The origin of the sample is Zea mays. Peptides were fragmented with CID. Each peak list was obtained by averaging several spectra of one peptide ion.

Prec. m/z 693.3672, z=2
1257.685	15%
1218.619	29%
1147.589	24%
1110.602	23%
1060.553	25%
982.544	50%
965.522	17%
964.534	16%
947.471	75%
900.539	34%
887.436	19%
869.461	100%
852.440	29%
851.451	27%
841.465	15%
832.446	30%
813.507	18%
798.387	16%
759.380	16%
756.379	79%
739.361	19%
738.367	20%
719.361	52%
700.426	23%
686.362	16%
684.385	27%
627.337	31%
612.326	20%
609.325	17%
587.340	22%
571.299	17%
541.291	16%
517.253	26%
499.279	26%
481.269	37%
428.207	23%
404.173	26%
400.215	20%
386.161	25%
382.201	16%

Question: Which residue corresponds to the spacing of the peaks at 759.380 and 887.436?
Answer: Here the gap is 128.056, a match for glutamine (Q) with its residue mass of 128.059.

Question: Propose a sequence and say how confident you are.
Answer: LGQTVQELLQADA 0.99

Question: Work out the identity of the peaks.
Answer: y4 (404.173), y5 (517.253), y7 (759.380), y8 (887.436), b4 (400.215), b5 (499.279), b6 (627.337), b7 (756.379), b8 (869.461), b9 (982.544), b10 (1110.602), y4-H2O (386.161), y6-H2O (612.326), b4-H2O (382.201), b5-H2O (481.269), b6-H2O (609.325), b7-H2O (738.367), b8-H2O (851.451), b8-NH3 (852.440), b9-H2O (964.534), b9-NH3 (965.522), a8 (841.465), internal LQAD (428.207), b7-H2O M+1 (739.361)

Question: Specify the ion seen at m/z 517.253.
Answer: The ion observed at m/z 517.253 is y5. It represents the last 5 residues (LQADA), charge 1+.

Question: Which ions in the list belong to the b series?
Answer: b4, b5, b6, b7, b8, b9 and b10.